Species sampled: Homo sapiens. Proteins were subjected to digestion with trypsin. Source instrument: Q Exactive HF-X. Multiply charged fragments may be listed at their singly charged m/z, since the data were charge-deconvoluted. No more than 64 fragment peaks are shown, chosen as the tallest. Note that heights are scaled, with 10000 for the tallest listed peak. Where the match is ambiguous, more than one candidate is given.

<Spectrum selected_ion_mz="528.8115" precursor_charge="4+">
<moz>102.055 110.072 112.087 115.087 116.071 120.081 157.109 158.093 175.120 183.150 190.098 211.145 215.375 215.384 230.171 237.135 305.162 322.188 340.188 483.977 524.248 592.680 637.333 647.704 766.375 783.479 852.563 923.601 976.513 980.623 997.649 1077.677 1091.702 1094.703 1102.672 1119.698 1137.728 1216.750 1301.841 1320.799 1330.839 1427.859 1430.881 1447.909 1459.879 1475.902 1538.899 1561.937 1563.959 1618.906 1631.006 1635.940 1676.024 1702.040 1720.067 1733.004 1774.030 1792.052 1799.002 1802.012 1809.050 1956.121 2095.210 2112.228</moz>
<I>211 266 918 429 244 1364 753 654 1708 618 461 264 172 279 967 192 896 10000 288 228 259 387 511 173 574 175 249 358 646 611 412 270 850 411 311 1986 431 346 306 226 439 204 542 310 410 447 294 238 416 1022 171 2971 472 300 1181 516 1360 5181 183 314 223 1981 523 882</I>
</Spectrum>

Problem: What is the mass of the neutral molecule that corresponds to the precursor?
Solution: 2111.217 Da, obtained as 4 × (m/z − 1.00728).

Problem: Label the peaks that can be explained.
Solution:
m/z 175.120: y1
m/z 322.188: y2
m/z 524.248: y4
m/z 637.333: y5
m/z 766.375: y6
m/z 976.513: y8
m/z 1956.121: y16
m/z 852.563: b6
m/z 923.601: b7
m/z 980.623: b8
m/z 1475.902: b12
m/z 1676.024: b14
m/z 157.109: y1-18
m/z 158.093: y1-17
m/z 305.162: y2-17
m/z 237.135: b2-17
m/z 1119.698: b9-17
m/z 1216.750: b10-17
m/z 1774.030: b15-17
m/z 1447.909: a12
m/z 2112.228: precursor
m/z 183.150: int. PI-28
m/z 211.145: int. PI
m/z 340.188: int. PLE
m/z 102.055: immonium E
m/z 112.087: immonium R-17
m/z 120.081: immonium F
m/z 230.171: cleaved tag

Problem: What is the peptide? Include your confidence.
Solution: RPIK[+229.1629]GAAGRPLELSDFR
Certainty: confident, 99%
Other candidates: nothing close

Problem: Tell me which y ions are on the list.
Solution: y1, y2, y4, y5, y6, y8 and y16.